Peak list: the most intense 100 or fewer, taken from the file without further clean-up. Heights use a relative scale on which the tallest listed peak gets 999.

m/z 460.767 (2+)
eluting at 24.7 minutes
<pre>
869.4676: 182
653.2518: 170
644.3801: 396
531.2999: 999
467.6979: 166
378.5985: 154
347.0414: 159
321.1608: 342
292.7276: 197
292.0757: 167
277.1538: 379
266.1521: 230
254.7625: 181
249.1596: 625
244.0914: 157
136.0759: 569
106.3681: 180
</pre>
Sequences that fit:
1) YLIPLC(+71.04)K: 60%
2) other: 40%
Measured neutral mass: 919.519 Da
Fragment matches: 136.0759: imm Y, 249.1596: a2, 266.1521: y4^2, 277.1538: b2, 321.1608: y2, 531.2999: y4, 644.3801: y5

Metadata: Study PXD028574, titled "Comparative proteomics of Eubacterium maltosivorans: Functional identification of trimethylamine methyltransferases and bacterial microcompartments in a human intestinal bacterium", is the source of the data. The sample was sourced from Eubacterium maltosivorans. The digesting enzyme was trypsin. Which instrument and fragmentation? Orbitrap Exploris 480 and HCD.